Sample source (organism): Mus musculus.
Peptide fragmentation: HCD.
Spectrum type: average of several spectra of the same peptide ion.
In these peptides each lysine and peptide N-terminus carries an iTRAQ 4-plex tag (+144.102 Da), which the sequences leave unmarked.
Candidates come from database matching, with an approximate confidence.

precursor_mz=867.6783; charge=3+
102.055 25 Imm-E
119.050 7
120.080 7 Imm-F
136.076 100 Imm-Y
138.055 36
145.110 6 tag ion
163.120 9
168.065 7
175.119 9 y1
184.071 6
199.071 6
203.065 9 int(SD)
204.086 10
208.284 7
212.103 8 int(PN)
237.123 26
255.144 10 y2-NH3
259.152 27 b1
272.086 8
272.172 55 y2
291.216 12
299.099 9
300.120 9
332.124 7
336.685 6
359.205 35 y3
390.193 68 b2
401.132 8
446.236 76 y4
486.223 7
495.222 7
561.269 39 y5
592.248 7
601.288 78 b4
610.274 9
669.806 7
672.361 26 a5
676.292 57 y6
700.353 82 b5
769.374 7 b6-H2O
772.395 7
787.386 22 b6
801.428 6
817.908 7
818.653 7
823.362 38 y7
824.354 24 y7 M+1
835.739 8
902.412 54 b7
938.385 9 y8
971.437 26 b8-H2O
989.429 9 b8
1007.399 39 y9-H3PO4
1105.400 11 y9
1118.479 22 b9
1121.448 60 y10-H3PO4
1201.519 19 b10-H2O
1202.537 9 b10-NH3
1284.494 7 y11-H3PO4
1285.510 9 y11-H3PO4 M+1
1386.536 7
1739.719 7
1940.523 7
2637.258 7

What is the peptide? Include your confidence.
NMPNVSDSETYNS[+79.9663]DFDDSSPR, probability 99%